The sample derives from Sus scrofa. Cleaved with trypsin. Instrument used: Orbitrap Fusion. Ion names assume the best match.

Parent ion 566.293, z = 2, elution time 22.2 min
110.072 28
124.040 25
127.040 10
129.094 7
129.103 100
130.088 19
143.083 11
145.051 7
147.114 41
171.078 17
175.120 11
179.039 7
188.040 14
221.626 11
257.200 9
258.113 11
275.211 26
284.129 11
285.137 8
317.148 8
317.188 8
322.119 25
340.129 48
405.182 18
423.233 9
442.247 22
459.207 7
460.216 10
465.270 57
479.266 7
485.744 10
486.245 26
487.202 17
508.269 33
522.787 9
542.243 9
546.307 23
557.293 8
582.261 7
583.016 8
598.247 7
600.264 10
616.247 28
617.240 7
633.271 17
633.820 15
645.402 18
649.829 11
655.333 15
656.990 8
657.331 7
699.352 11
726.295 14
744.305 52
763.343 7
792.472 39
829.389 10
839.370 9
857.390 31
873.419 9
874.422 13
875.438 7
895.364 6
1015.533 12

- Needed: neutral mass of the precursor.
  That works out to 1130.571 Da: (m/z − 1.00728) × 2.

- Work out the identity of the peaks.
  147.114: y1, 275.211: y2, 645.402: y5, 792.472: y6, 465.270: y7++, 522.787: y8++, 340.129: b3, 487.202: b4, 616.247: b5, 744.305: b6, 857.390: b7, 129.103: y1-H2O, 130.088: y1-NH3, 257.200: y2-H2O, 322.119: b3-H2O, 726.295: b6-H2O, 839.370: b7-H2O, 459.207: a4, 557.293: p-H2O++, 258.113: int. EQ, 285.137: int. HF, 405.182: int. FEQ, 542.243: int. HFEQ, 110.072: immonium H

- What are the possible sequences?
  SDHFEQIKK [0.99]